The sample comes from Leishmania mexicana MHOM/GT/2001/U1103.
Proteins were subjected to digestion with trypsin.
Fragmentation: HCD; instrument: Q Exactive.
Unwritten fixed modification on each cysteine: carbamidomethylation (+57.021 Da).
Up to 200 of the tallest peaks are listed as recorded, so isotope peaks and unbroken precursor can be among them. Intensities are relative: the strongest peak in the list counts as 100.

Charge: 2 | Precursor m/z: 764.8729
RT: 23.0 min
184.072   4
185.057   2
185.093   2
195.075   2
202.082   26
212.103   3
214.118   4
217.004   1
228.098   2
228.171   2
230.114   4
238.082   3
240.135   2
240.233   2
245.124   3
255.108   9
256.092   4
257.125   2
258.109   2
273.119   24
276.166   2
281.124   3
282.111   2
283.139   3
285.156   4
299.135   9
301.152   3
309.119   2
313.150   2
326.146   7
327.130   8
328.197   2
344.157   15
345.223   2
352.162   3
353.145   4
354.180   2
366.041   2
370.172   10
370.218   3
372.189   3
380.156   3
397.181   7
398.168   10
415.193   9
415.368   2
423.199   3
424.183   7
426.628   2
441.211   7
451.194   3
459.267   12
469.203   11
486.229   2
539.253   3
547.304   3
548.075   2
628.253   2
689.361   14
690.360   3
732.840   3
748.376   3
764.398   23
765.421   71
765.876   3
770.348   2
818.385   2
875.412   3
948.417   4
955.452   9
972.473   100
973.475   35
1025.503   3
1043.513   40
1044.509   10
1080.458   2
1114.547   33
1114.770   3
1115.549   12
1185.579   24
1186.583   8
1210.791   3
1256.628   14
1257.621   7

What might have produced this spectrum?
1. NSAAAAAPGETENGLR | confident, 99%

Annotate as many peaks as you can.
b2-H2O: 184.072
b2-NH3: 185.057
b2: 202.082
int. SAA-H2O: 212.103
int. AAA: 214.118
int. SAA: 230.114
int. AAP: 240.135
a3: 245.124
b3-H2O: 255.108
b3-NH3: 256.092
b3: 273.119
int. NGL: 285.156
int. SAAA: 301.152
b4-H2O: 326.146
b4-NH3: 327.130
y3-NH3: 328.197
b4: 344.157
y3: 345.223
b5-H2O: 397.181
b5-NH3: 398.168
b5: 415.193
y4: 459.267
b6-NH3: 469.203
b6: 486.229
b7-H2O: 539.253
int. PGETEN: 628.253
y6: 689.361
y6 M+1: 690.360
y7: 818.385
y8: 875.412
y9-NH3: 955.452
y9: 972.473
y9 M+1: 973.475
y10-H2O: 1025.503
y10: 1043.513
y10 M+1: 1044.509
y11: 1114.547
y11 M+1: 1115.549
y12: 1185.579
y12 M+1: 1186.583
y13: 1256.628
y13 M+1: 1257.621

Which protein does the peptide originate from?
Uncharacterized protein (LMXM_31_2190, E9B300), residues 77 to 92.

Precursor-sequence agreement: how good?
The error is +2.3 ppm, given a calculated m/z of 764.8712.

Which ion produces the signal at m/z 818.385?
m/z 818.385 is labelled y7, which refers to the last 7 residues (ETENGLR), charge 1+.

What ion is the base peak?
m/z 972.473, ion y9, the last 9 residues (PGETENGLR), charge 1+.